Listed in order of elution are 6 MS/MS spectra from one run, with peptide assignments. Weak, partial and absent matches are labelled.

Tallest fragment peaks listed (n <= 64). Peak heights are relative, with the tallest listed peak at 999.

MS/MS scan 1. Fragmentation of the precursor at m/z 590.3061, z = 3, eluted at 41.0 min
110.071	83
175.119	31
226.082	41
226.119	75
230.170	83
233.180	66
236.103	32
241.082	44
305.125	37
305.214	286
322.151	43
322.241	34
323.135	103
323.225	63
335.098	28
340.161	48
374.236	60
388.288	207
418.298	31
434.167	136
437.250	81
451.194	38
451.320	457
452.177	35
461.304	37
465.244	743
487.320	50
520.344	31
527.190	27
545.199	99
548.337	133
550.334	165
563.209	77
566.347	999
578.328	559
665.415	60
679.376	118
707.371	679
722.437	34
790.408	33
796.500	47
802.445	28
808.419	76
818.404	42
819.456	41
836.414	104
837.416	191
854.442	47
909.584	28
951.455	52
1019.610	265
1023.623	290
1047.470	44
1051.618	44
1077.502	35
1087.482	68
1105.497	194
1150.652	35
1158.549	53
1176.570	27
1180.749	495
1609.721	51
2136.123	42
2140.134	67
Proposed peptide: (+304.21)-C(+57.02)LEENN(-17.03)GVDK(+304.21)
Assignment confidence: 40%
Runners-up: (+304.21)-C(+57.02)LEEN(-17.03)NGVDK(+304.21), probability 25%; (+304.21)-C(+57.02)IEENN(-17.03)GVDK(+304.21), probability 10%
Marked peaks under the best match: 305.214 cleaved tag; 437.250 a1; 451.320 y1; 465.244 b1; 548.337 y2-H2O; 550.334 a2; 566.347 y2; 578.328 b2; 665.415 y3; 679.376 a3; 707.371 b3; 722.437 y4; 808.419 a4; 818.404 b4-H2O; 819.456 y5; 836.414 b4; 1047.470 b6

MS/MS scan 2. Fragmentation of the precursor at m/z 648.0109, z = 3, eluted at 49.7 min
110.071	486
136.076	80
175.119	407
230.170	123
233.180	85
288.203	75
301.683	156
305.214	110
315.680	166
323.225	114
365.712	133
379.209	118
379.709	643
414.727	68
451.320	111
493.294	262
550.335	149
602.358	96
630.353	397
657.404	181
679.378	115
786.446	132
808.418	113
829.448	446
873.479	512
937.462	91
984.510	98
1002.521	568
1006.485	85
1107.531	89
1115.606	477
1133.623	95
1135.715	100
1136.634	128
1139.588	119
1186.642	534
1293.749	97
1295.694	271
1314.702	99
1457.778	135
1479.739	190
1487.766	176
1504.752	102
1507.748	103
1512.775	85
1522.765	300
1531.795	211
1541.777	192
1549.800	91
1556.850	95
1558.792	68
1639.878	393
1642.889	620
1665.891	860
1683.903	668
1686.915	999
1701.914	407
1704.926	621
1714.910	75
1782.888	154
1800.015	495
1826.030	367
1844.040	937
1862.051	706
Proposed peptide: (+304.21)-K(+304.21)TS(+79.97)EEEYVIR
Assignment confidence: 85%
Marked peaks: 136.076 Y immonium; 175.119 y1; 288.203 y2; 305.214 cleaved tag; 550.335 y4; 679.378 y5; 808.418 y6; 937.462 y7; 1006.485 y8-H3PO4; 1107.531 y9-H3PO4; 1457.778 b7-H3PO4; 1556.850 b8-H3PO4

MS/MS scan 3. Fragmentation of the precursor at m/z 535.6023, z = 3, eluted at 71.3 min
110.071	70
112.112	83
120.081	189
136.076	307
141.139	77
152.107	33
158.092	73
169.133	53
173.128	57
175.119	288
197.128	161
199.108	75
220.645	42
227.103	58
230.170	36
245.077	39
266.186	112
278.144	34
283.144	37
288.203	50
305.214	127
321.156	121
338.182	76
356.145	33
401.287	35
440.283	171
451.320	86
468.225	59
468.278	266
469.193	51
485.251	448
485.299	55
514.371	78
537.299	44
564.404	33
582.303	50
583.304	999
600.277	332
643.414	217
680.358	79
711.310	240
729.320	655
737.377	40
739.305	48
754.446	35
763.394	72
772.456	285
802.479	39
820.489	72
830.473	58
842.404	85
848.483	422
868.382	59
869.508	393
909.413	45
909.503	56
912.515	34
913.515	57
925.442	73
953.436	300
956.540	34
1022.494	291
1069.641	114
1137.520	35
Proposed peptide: (+304.21)-YDPT(-18.01)IEDFYR
Assignment confidence: 90%
Marked peaks: 120.081 F immonium; 136.076 Y immonium; 158.092 y1-NH3; 169.133 internal T(-18.01)I-CO; 175.119 y1; 197.128 internal T(-18.01)I; 245.077 internal ED; 305.214 cleaved tag; 321.156 y2-NH3; 338.182 y2; 440.283 a1; 468.225 y3-NH3; 468.278 b1; 485.251 y3; 583.304 b2; 600.277 y4; 680.358 b3; 711.310 y5-H2O; 729.320 y5; 763.394 b4; 842.404 y6; 925.442 y7; 1022.494 y8; 1137.520 y9

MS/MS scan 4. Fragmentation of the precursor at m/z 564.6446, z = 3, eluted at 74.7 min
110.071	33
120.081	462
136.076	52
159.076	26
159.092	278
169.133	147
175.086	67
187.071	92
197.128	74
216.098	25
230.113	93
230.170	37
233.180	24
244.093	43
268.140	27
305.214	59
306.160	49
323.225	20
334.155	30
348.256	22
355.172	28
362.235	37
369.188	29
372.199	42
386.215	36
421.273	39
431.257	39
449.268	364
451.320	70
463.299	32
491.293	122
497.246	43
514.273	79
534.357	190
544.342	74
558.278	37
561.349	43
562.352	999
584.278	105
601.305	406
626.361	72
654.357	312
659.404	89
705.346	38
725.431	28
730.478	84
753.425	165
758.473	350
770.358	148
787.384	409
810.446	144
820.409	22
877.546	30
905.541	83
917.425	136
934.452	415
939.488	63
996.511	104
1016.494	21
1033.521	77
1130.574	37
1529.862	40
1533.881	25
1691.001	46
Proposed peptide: (+304.21)-GSIPVFWSQRPN
Assignment confidence: 99%
Marked peaks: 120.081 F immonium; 159.092 W immonium; 169.133 internal PV-CO; 197.128 internal PV; 216.098 internal SQ; 230.113 y2; 305.214 cleaved tag; 306.160 internal FW-CO; 334.155 internal FW; 362.235 b1; 369.188 y3-NH3; 372.199 internal SQR; 386.215 y3; 421.273 a2; 431.257 b2-H2O; 449.268 b2; 497.246 y4-NH3; 514.273 y4; 534.357 a3; 544.342 b3-H2O; 558.278 internal WSQR; 562.352 b3; 584.278 y5-NH3; 601.305 y5; 659.404 b4; 730.478 a5; 758.473 b5; 770.358 y6-NH3; 787.384 y6; 877.546 a6; 905.541 b6; 917.425 y7-NH3; 934.452 y7; 1016.494 y8-NH3; 1033.521 y8; 1130.574 y9

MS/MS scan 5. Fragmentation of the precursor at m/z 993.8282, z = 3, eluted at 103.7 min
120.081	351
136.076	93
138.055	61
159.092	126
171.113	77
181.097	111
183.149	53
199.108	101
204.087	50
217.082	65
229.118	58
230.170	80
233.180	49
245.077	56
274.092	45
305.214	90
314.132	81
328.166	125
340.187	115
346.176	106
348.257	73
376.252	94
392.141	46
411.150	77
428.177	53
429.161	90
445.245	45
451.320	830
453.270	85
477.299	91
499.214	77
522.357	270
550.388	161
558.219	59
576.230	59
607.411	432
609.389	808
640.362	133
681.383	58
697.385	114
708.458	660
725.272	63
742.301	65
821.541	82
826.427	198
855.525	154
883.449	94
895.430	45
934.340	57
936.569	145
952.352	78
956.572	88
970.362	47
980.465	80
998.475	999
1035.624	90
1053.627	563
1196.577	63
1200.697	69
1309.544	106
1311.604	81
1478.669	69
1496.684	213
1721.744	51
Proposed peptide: ESETFSDSSPIEIIDEFPTFVSAK(+304.21)
Assignment confidence: 90%
Marked peaks: 120.081 F immonium; 171.113 internal PT-CO; 181.097 internal PT-H2O; 199.108 internal PT; 217.082 b2; 229.118 internal ID; 245.077 internal DE; 305.214 cleaved tag; 328.166 internal FPT-H2O; 340.187 internal PIE; 346.176 internal FPT; 429.161 b4-H2O; 445.245 internal PTFV; 451.320 y1; 453.270 internal PIEI; 522.357 y2; 576.230 b5-H2O; 609.389 y3; 681.383 internal PIEIID; 708.458 y4; 855.525 y5; 952.352 b9-H2O; 956.572 y6; 970.362 b9; 1035.624 y7-H2O; 1053.627 y7; 1200.697 y8; 1309.544 b12

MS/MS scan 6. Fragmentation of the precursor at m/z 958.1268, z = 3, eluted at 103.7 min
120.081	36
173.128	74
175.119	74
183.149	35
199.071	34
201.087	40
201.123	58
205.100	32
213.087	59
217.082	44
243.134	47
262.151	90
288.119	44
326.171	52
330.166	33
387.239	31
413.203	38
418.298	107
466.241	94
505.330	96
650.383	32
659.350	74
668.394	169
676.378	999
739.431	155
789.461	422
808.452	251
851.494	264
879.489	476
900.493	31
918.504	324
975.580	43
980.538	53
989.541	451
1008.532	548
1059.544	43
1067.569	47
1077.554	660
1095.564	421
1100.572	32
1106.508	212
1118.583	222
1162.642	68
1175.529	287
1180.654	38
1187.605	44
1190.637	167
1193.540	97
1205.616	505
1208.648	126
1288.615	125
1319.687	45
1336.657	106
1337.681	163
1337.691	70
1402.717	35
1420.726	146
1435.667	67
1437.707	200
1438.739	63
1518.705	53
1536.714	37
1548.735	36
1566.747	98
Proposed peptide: (+304.21)-LSYAS(+79.97)AESLETMSEAELPLGFSR
Assignment confidence: 99%
Marked peaks: 120.081 F immonium; 173.128 internal SL-CO; 175.119 y1; 199.071 internal ES-H2O; 201.087 internal AE; 201.123 internal SL; 217.082 internal ES; 243.134 internal LE; 262.151 y2; 288.119 internal AES; 330.166 internal ESL; 418.298 b1; 466.241 y4; 505.330 b2; 650.383 b3-H2O; 659.350 y6-NH3; 668.394 b3; 676.378 y6; 739.431 b4; 789.461 y7; 808.452 b5-H3PO4; 879.489 b6-H3PO4; 900.493 y8-H2O; 918.504 y8; 989.541 y9; 1008.532 b7-H3PO4; 1095.564 b8-H3PO4; 1100.572 y10-H2O; 1106.508 b7; 1118.583 y10; 1175.529 b8-H2O; 1187.605 y11-H2O; 1193.540 b8; 1205.616 y11; 1208.648 b9-H3PO4; 1288.615 b9-H2O; 1336.657 y12; 1337.691 b10-H3PO4; 1435.667 b10; 1437.707 y13; 1438.739 b11-H3PO4; 1518.705 b11-H2O; 1536.714 b11; 1548.735 y14-H2O; 1566.747 y14

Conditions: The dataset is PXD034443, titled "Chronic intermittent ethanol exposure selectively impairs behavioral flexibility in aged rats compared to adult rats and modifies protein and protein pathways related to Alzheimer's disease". The sample material stems from Rattus norvegicus. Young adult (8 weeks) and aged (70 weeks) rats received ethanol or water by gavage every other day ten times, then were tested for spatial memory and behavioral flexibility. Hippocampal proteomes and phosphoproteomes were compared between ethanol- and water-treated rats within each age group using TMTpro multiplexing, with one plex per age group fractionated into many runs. The peptides result from digestion with trypsin. Data acquired on Q Exactive HF.